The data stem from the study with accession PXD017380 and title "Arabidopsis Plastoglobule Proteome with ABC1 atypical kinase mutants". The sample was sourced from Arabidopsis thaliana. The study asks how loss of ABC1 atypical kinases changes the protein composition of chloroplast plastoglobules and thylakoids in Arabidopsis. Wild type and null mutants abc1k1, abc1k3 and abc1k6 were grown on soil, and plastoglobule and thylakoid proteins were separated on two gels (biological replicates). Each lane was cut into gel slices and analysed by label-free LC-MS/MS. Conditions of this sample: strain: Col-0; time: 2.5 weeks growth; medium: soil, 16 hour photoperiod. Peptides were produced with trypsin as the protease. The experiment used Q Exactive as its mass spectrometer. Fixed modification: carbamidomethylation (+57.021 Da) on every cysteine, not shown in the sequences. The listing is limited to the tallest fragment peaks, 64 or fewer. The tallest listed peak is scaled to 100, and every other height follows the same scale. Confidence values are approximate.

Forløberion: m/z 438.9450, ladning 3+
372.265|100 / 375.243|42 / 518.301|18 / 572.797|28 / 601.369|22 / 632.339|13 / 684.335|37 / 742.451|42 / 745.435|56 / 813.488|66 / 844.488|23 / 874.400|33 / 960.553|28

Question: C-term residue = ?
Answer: Lysine, i.e. K.

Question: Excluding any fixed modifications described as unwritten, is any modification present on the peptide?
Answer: No modifications to list.

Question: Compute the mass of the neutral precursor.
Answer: First m/z − 1.00728, then × 3: 1313.813 Da.

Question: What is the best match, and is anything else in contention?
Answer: IKIFAGDVVPKK
Reliability: very strong, 99%

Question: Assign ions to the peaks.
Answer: 372.265 -> y3, 601.369 -> y11^2, 742.451 -> y7, 745.435 -> b7, 813.488 -> y8, 844.488 -> b8, 960.553 -> y9

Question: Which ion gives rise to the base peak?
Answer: It is y3 at m/z 372.265: the last 3 residues (PKK), charge 1+.

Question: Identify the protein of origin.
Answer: CBBY-like protein (CBBY, Q94K71), residues 221 to 232 (not unique: other genes encoding it, 4).

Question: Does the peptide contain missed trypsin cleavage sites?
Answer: missed=2; after K2 and K11.

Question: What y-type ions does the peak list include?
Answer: y3, y7, y8, y9 and y11.